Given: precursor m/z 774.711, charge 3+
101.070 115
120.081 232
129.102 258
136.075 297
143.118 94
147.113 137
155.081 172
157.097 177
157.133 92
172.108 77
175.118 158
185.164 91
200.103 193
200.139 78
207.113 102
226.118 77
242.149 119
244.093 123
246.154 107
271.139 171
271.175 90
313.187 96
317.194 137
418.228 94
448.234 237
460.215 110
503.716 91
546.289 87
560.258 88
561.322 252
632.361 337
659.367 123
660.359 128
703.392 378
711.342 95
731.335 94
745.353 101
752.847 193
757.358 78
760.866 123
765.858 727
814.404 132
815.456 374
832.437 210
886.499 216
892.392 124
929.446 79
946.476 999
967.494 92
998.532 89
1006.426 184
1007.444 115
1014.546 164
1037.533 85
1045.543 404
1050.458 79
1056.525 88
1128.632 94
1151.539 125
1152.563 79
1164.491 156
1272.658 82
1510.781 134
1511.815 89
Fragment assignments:
- 175.118: y1
- 246.154: y2
- 317.194: y3
- 448.234: y4
- 561.322: y5
- 632.361: y6
- 703.392: y7
- 832.437: y8
- 946.476: y9
- 1045.543: y10
- 1272.658: y12
- 460.215: b5
- 1050.458: b11
- 1164.491: b12
- 929.446: y9-17
- 244.093: GAD internal
- 120.081: immonium F
Suggested sequence: GTPGFSGADLM[+15.9949]NLVNEAALMAAR
Match probability: 99%
Modifications: oxidation on M11
Formula: C98H160N28O33S2
Intensity explained: 38%
Backbone bonds with an ion: 13 of 22
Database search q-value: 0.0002
Observed mass: 2321.111 Da

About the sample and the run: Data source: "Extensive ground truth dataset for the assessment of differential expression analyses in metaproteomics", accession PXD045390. Digest: trypsin. Instrument: Orbitrap Exploris 480, HCD.